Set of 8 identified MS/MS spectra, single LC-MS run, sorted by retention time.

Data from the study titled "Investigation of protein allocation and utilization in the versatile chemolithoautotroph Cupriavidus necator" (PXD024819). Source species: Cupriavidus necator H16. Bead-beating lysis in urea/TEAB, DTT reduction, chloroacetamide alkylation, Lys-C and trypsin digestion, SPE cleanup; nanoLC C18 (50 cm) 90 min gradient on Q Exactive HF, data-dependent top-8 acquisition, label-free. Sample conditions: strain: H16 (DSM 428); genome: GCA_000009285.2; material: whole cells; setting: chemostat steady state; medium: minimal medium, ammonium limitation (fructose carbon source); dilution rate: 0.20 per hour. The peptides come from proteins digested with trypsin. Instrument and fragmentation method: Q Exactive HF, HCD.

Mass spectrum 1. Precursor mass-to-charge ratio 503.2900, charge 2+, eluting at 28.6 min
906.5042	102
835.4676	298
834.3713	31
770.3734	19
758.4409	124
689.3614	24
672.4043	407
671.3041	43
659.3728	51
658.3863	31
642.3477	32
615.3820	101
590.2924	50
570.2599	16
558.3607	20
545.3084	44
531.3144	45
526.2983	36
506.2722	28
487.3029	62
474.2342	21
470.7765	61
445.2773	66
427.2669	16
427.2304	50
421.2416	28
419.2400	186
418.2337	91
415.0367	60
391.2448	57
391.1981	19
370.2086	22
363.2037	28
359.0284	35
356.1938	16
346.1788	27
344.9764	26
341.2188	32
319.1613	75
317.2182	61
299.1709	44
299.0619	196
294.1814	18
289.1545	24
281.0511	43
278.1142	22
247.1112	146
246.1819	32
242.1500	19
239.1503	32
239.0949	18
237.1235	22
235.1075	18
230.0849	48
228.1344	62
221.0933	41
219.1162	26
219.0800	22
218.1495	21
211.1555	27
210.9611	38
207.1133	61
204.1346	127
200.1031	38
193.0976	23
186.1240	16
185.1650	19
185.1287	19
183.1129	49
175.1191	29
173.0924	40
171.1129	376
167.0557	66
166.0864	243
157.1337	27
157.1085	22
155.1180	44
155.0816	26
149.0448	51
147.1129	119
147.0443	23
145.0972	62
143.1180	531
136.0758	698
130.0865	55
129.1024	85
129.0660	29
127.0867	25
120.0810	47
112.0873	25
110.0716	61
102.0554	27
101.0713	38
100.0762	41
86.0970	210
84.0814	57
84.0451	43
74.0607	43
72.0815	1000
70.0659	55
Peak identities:
y1 +K: 147.1129
y2 +V: 246.1819
y3 +A: 317.2182
y4 +Q: 445.2773
y5 +I: 558.3607
y6 +G: 615.3820
y7 +G: 672.4043
y8 +Y: 835.4676
y8^2: 418.2337
y9 +A: 906.5042
b2 +VA: 171.1129
b4 +YG: 391.1981
b7 +GIQ: 689.3614
y1-18: 129.1024
y1-17: 130.0865
y4-18: 427.2669
a2: 143.1180
a4: 363.2037
int. YG-28: 193.0976
int. QA: 200.1031
int. AY-28: 207.1133
int. YG: 221.0933
int. GGI: 228.1344
int. AY: 235.1075
int. IQ: 242.1500
int. YGG: 278.1142
int. GIQ: 299.1709
int. GGIQ: 356.1938
int. GIQA: 370.2086
immonium V: 72.0815
immonium Q-17: 84.0451
immonium K-17: 84.0814
immonium L/I: 86.0970
immonium Q: 101.0713
immonium Y: 136.0758
Likeliest peptide: VAYGGIQAVK, probability 0.99
Modifications: none | Bonds covered: 9 of 9
Another precursor seems to contribute: VM[Oxidation]VQIVDGK/2 at m/z 502.78, with y2 204.1346, b2 247.1112, y3 319.1613, b3 346.1788, y5 531.3144, y6 659.3728, y7 758.4409

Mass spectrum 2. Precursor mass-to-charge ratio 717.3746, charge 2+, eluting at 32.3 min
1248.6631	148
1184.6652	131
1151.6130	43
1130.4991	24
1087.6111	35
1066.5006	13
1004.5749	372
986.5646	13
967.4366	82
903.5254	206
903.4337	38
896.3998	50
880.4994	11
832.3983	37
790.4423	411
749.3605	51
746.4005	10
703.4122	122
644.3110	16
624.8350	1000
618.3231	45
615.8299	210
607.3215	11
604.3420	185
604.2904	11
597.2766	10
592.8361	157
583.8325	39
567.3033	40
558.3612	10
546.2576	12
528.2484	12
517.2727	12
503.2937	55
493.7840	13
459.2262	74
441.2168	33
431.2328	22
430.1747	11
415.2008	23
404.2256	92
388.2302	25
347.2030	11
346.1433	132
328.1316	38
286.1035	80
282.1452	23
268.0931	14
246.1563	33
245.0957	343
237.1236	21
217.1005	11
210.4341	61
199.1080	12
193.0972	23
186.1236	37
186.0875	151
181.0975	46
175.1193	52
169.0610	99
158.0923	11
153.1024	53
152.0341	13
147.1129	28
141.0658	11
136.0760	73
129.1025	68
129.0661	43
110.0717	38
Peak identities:
y1 +R: 175.1193
y2 +A: 246.1563
y3 +T: 347.2030
y4 +G: 404.2256
y5 +V: 503.2937
y6 +T: 604.3420
y7 +V: 703.4122
y8 +S: 790.4423
y9 +L: 903.5254
y10 +T: 1004.5749
y11 +M[Oxidation]: 1151.6130
y12 +P: 1248.6631
y12^2: 624.8350
b2 +GQ: 186.0875
b4 +PM[Oxidation]: 430.1747
b6 +TL: 644.3110
y10-18: 986.5646
y10-18^2: 493.7840
y11-64: 1087.6111
y11-18^2: 567.3033
y12-64: 1184.6652
y12-64^2: 592.8361
y12-18^2: 615.8299
b2-17: 169.0610
a2: 158.0923
int. PM[Oxidation]-28: 217.1005
int. PM[Oxidation]: 245.0957
int. PM[Oxidation]T-18: 328.1316
int. PM[Oxidation]T: 346.1433
int. PM[Oxidation]TL: 459.2262
int. PM[Oxidation]TLS: 546.2576
Likeliest peptide: GQPM[Oxidation]TLSVTVGTAR, probability 0.99
Modifications: oxidation on M4 | Bonds covered: 12 of 13

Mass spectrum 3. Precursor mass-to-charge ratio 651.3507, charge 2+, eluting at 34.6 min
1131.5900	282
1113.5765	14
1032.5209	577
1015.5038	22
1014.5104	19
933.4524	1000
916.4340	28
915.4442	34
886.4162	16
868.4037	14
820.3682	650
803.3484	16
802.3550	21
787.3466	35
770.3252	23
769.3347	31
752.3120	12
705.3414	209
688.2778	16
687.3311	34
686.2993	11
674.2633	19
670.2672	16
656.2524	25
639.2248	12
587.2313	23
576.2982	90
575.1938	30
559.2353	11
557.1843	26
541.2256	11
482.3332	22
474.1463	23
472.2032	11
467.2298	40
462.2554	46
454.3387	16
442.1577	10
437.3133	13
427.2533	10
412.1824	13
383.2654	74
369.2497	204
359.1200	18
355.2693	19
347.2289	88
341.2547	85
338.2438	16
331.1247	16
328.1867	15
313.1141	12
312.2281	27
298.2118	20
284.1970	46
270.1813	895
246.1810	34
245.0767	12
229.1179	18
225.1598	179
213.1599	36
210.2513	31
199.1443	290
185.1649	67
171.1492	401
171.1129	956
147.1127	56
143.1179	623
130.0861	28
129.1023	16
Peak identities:
y1 +K: 147.1127
y2 +V: 246.1810
y3 +T: 347.2289
y4 +D: 462.2554
y5 +N: 576.2982
y6 +E: 705.3414
y7 +D: 820.3682
y8 +L: 933.4524
y8^2: 467.2298
y9 +V: 1032.5209
y10 +V: 1131.5900
b2 +AV: 171.1129
b3 +V: 270.1813
b4 +V: 369.2497
b5 +L: 482.3332
y1-18: 129.1023
y1-17: 130.0861
y6-18: 687.3311
y7-18: 802.3550
y7-17: 803.3484
y8-18: 915.4442
y8-17: 916.4340
y9-18: 1014.5104
y9-17: 1015.5038
y10-18: 1113.5765
a2: 143.1179
a4: 341.2547
a5: 454.3387
int. VV-28: 171.1492
int. VL-28: 185.1649
int. VV: 199.1443
int. VL: 213.1599
int. LD: 229.1179
int. DE: 245.0767
int. VVV: 298.2118
int. VVL: 312.2281
int. NDT-18: 313.1141
int. VLD: 328.1867
int. NDT: 331.1247
int. DEN: 359.1200
int. VVLD: 427.2533
int. LDEN: 472.2032
int. DEND: 474.1463
Likeliest peptide: AVVVLDENDTVK, probability 0.99
Modifications: none | Bonds covered: 10 of 11

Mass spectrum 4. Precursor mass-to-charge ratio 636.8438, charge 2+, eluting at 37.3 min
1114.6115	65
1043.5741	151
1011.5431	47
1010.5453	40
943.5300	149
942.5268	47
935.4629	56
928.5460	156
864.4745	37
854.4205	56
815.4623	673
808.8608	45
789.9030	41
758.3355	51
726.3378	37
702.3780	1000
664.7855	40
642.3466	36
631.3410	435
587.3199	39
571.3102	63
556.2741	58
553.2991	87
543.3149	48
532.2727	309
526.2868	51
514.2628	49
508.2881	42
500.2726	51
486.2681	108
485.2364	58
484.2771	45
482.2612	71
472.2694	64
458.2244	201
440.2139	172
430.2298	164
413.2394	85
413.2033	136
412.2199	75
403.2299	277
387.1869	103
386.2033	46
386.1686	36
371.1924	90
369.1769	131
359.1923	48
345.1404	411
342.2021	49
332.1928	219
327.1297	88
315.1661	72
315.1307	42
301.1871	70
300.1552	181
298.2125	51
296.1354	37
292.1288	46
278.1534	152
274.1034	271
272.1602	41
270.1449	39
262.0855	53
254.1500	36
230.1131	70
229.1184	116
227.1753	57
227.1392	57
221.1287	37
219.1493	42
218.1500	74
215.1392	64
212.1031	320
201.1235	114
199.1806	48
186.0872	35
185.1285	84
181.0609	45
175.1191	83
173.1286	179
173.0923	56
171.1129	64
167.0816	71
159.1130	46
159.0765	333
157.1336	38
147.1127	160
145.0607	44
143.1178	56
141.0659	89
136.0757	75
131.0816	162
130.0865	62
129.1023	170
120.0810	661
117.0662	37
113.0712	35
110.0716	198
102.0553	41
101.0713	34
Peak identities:
y1 +K: 147.1127
y2 +A: 218.1500
y3 +N: 332.1928
y4 +A: 403.2299
y5 +E: 532.2727
y6 +V: 631.3410
y7 +A: 702.3780
y8 +L: 815.4623
y9 +L: 928.5460
y10 +D: 1043.5741
y11 +A: 1114.6115
b2 +AS: 159.0765
b3 +A: 230.1131
b4 +D: 345.1404
b5 +L: 458.2244
b6 +L: 571.3102
b7 +A: 642.3466
y1-18: 129.1023
y1-17: 130.0865
y2-17: 201.1235
y3-17: 315.1661
y4-17: 386.2033
y5-18: 514.2628
b2-18: 141.0659
b3-18: 212.1031
b4-18: 327.1297
b5-18: 440.2139
b6-18: 553.2991
a2: 131.0816
a5: 430.2298
a6: 543.3149
int. AV-28: 143.1178
int. LA-28: 157.1336
int. AV: 171.1129
int. LA: 185.1285
int. AN: 186.0872
int. LL-28: 199.1806
int. LL: 227.1753
int. DL: 229.1184
int. SAD: 274.1034
int. LLA: 298.2125
int. ADL: 300.1552
int. EAN: 315.1307
int. DLL: 342.2021
int. AVEA: 371.1924
int. EANA: 386.1686
int. SADL: 387.1869
int. ADLL: 413.2394
immonium E: 102.0553
Likeliest peptide: ASADLLAVEANAK, probability 0.99
Modifications: none | Bonds covered: 11 of 12

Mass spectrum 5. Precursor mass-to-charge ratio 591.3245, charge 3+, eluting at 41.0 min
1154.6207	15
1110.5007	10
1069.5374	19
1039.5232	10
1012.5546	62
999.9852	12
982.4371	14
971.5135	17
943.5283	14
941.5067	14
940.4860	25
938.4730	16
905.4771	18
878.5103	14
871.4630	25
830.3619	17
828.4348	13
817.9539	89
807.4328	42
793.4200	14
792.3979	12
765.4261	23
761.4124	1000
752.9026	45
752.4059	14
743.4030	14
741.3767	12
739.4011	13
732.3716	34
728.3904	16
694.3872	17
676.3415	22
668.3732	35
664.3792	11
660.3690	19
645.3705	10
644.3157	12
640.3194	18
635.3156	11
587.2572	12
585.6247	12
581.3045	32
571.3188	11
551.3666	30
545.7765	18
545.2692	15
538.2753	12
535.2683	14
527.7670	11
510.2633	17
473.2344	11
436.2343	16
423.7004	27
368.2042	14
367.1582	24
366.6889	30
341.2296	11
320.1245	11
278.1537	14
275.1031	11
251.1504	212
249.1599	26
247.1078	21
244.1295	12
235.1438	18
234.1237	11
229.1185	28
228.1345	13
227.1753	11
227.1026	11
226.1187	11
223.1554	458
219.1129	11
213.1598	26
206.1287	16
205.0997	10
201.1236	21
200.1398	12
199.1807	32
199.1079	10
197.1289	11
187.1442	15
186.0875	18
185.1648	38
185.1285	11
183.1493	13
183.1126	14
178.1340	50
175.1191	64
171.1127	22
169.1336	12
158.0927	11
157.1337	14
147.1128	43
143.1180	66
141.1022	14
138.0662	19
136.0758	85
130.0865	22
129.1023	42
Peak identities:
y1 +R: 175.1191
y4 +ATY: 510.2633
y5 +A: 581.3045
y6 +L: 694.3872
y8 +LA: 878.5103
y10 +FE: 1154.6207
y13^2 +PNR: 761.4124
y14^2 +I: 817.9539
b2 +HI: 251.1504
y1-17: 158.0927
y13-18^2: 752.4059
y13-17^2: 752.9026
a2: 223.1554
int. LA-28: 157.1337
int. LA: 185.1285
int. AAT-18: 226.1187
int. AAT: 244.1295
int. PNR: 368.2042
int. PNRFE: 644.3157
immonium Y: 136.0758
Likeliest peptide: HIPNRFELALAATYR, probability 0.99
Modifications: none | Bonds covered: 8 of 14

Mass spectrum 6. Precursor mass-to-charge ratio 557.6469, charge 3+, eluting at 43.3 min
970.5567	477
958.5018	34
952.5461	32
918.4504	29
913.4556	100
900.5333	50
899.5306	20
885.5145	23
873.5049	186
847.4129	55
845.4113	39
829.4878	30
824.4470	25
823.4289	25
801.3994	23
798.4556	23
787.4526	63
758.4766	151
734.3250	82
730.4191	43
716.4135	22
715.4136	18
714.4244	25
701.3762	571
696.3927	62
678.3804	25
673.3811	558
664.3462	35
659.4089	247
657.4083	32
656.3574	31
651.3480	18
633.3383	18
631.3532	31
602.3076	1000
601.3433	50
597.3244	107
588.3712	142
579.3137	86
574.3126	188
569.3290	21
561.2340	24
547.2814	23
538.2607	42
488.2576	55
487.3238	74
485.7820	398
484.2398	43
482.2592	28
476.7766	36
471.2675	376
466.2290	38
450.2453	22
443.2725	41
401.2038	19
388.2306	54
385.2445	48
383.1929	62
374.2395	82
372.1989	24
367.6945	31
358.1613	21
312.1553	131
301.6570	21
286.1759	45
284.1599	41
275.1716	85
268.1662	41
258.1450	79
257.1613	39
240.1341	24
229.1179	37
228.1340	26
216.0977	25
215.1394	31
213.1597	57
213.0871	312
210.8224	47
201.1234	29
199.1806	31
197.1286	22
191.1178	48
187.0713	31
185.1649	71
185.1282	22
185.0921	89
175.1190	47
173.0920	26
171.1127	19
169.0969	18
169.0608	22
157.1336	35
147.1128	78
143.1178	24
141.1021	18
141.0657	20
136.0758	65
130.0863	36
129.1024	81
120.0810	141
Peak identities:
y1 +K: 147.1128
y2 +Q: 275.1716
y3 +V: 374.2395
y4 +L: 487.3238
y5 +T: 588.3712
y6 +A: 659.4089
y7 +V: 758.4766
y8 +D: 873.5049
y9 +P: 970.5567
y9^2: 485.7820
b4: 372.1989
b5 +V: 471.2675
b6 +M: 602.3076
b6^2: 301.6570
b7 +V: 701.3762
b9 +PD: 913.4556
y1-18: 129.1024
y1-17: 130.0863
y2-18: 257.1613
y2-17: 258.1450
y5-17^2: 286.1759
y9-18: 952.5461
y9-18^2: 476.7766
a5: 443.2725
a6: 574.3126
a7: 673.3811
int. VA-28: 143.1178
int. VA: 171.1127
int. AT: 173.0920
int. PD-28: 185.0921
int. LV-28: 185.1649
int. VP: 197.1286
int. PD: 213.0871
int. LV: 213.1597
int. TL: 215.1394
int. SAG: 216.0977
int. VQ: 228.1340
int. VPD: 312.1553
int. PDVA: 383.1929
int. VATL: 385.2445
int. PDVAT: 484.2398
int. PDVATL: 597.3244
Likeliest peptide: RSAGVMVPDVATLVQK, probability 0.99
Modifications: none | Bonds covered: 12 of 15

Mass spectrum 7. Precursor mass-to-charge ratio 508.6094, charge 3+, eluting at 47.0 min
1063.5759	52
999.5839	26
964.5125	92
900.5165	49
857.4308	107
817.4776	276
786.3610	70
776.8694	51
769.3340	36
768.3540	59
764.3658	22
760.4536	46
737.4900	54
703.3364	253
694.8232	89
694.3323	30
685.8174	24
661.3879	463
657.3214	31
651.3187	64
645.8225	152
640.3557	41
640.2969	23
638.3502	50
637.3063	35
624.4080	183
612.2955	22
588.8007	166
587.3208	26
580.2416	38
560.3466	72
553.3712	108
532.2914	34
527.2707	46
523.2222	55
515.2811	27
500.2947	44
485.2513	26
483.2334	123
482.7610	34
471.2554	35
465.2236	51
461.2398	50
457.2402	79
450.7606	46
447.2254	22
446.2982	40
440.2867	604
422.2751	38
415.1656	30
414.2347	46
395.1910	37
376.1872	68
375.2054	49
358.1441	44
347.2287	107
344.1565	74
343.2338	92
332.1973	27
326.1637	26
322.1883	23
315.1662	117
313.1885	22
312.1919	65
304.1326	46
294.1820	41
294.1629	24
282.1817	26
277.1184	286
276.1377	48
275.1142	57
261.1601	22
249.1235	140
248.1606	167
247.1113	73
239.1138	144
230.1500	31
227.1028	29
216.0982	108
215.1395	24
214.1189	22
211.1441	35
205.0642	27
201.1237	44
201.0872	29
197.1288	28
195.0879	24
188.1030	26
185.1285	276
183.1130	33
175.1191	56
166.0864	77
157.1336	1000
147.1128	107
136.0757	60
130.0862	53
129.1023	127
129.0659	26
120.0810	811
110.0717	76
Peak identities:
y1 +K: 147.1128
y2 +T: 248.1606
y3 +V: 347.2287
y4 +V: 446.2982
y6 +TN: 661.3879
y7 +V: 760.4536
y8 +G: 817.4776
y9 +M[Oxidation]: 964.5125
y9^2: 482.7610
y10 +V: 1063.5759
y10^2: 532.2914
b2 +AI: 185.1285
b3 +F: 332.1973
b4 +E: 461.2398
b7 +VM[Oxidation]G: 764.3658
y1-18: 129.1023
y1-17: 130.0862
y2-18: 230.1500
y4-17^2: 215.1395
y9-64: 900.5165
y9-64^2: 450.7606
y10-64: 999.5839
y10-64^2: 500.2947
a2: 157.1336
int. VT-18: 183.1130
int. TN-28: 188.1030
int. VT: 201.1237
int. M[Oxidation]G: 205.0642
int. NV: 214.1189
int. TN: 216.0982
int. VM[Oxidation]: 247.1113
int. FE-28: 249.1235
int. IF: 261.1601
int. FE: 277.1184
int. VM[Oxidation]G: 304.1326
int. NVV: 313.1885
int. VTN: 315.1662
int. FEV: 376.1872
int. VTNV: 414.2347
int. FEVM[Oxidation]: 523.2222
immonium F: 120.0810
Likeliest peptide: AIFEVM[Oxidation]GVTNVVTK, probability 0.99
Modifications: oxidation on M6 | Bonds covered: 11 of 13

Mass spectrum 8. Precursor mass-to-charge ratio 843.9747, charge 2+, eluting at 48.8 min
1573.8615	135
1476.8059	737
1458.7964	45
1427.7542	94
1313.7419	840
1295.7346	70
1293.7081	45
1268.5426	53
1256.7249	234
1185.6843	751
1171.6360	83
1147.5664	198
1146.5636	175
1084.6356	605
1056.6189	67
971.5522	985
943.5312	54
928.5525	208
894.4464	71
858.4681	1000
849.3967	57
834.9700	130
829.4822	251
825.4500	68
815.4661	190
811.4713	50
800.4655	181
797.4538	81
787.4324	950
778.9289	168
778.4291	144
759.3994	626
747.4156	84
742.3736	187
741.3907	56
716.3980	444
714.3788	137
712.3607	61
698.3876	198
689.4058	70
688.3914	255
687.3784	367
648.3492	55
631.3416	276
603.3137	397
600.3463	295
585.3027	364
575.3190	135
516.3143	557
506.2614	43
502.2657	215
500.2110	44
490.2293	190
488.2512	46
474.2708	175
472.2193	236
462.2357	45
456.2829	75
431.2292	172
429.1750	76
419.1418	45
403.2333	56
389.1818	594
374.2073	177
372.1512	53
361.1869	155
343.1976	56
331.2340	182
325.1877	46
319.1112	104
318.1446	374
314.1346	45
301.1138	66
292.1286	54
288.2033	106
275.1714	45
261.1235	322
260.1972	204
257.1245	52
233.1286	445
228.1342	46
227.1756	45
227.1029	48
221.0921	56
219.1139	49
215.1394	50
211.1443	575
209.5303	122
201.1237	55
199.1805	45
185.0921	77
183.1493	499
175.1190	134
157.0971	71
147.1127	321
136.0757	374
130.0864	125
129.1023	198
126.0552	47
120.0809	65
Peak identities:
y1 +K: 147.1127
y2 +I: 260.1972
y3 +A: 331.2340
y5 +GQ: 516.3143
y6 +D: 631.3416
y7 +Q: 759.3994
y8 +V: 858.4681
y9 +L: 971.5522
y10 +L: 1084.6356
y11 +T: 1185.6843
y12 +A: 1256.7249
y13 +G: 1313.7419
y14 +Y: 1476.8059
y15 +P: 1573.8615
y15^2: 787.4324
b2 +IP: 211.1443
b3 +Y: 374.2073
b4 +G: 431.2292
b5 +A: 502.2657
b6 +T: 603.3137
b7 +L: 716.3980
b8 +L: 829.4822
b9 +V: 928.5525
b10 +Q: 1056.6189
b11 +D: 1171.6360
b14 +GQA: 1427.7542
y1-18: 129.1023
y1-17: 130.0864
y7-18: 741.3907
y7-17: 742.3736
y13-18: 1295.7346
y14-18: 1458.7964
y15-18^2: 778.4291
b6-18: 585.3027
b7-18: 698.3876
b8-18: 811.4713
a2: 183.1493
a4: 403.2333
a5: 474.2708
a6: 575.3190
p-18^2: 834.9700
int. LL-28: 199.1805
int. TL: 215.1394
int. YG: 221.0921
int. LL: 227.1756
int. VQ: 228.1342
int. PY-28: 233.1286
int. GQA: 257.1245
int. PY: 261.1235
int. YGA: 292.1286
int. QDG: 301.1138
int. PYG: 318.1446
int. GATL: 343.1976
int. DGQA: 372.1512
int. PYGA: 389.1818
int. QDGQ: 429.1750
int. PYGAT: 490.2293
immonium Y: 136.0757
y15-18^2 isotope: 778.9289
Likeliest peptide: IPYGATLLVQDGQAIK, probability 0.99
Modifications: none | Bonds covered: 14 of 15